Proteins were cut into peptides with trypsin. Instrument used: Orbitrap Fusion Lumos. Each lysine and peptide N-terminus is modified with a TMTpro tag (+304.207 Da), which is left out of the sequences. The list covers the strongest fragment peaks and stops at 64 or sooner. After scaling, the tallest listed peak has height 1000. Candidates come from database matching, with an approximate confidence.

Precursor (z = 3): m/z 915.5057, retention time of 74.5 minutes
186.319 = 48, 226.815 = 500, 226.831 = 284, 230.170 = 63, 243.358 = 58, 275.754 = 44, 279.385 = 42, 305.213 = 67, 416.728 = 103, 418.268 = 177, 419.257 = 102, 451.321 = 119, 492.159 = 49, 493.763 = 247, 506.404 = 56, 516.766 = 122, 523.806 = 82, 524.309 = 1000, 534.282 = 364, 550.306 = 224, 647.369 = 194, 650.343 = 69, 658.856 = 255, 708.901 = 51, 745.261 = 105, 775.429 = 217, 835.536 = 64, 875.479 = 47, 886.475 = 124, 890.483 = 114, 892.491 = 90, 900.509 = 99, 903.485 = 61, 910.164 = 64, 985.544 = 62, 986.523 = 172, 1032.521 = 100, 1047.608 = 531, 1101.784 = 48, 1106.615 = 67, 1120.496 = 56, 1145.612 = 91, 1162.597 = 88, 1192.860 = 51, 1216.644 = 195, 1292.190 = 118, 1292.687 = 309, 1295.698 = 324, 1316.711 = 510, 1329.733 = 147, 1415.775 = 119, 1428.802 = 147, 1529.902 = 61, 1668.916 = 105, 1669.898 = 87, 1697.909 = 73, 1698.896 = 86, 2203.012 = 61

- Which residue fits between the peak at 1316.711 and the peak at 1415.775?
  The gap equals 99.064 and corresponds to valine (V), which has a residue mass of 99.068.

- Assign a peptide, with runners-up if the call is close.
  NDLQGAT[+27.9949]LAIVPGDPDRVEK
Confidence in the match: very likely
Alternatives: none

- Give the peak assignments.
  - 524.309: y6++
- 1047.608: y6
- 1316.711: y9
- 534.282: b2
- 658.856: y9++
- 775.429: b4
- 1216.644: b9
- 647.369: b3
- 418.268: y4++
- 1329.733: b10
- 1428.802: b11
- 1415.775: y10
- 451.321: y1
- 419.257: b1
- 1032.521: b7
- 1145.612: b8
- 1669.898: a14
- 1697.909: b14
- 650.343: y9-NH3++
- 305.213: whole tag
- 835.536: y4
- 985.544: y16++
- 903.485: b6

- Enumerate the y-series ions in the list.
  y1, y4, y6, y9, y10 and y16.